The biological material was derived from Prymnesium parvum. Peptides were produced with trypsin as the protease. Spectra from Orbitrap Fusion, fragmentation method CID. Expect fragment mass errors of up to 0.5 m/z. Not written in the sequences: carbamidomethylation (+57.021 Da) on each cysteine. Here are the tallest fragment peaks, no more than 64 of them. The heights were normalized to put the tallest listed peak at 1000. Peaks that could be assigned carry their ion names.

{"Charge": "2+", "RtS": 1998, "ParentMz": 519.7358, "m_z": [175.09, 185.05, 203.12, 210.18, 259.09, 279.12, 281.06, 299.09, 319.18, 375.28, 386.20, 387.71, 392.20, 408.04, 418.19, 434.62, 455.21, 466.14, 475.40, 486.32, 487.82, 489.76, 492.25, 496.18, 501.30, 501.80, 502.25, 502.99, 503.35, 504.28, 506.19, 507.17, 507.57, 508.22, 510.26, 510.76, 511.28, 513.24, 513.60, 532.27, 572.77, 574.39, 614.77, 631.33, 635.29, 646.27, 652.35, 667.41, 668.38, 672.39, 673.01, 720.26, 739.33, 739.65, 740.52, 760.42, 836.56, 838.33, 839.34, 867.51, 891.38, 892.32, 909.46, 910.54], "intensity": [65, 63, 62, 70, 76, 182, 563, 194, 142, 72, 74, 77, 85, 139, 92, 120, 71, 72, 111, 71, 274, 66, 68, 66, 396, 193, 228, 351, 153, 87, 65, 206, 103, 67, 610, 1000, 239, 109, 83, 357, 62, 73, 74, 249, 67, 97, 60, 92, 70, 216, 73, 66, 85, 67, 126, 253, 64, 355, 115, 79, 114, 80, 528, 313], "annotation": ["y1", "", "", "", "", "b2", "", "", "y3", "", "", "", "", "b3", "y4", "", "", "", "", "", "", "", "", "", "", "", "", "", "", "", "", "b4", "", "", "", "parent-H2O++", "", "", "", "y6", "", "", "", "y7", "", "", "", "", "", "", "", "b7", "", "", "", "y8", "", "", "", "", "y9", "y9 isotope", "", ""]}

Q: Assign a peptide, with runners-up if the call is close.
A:
#1 M[+15.9949]MEVGGVGSR: 0.90
#2 MM[+15.9949]EVGGVGSR: 0.10
The site of the modification is ambiguous.

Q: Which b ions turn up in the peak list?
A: b2, b3, b4 and b7.

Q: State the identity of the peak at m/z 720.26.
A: m/z 720.26 is due to b7, that is, the first 7 residues (MMEVGGV), charge 1+.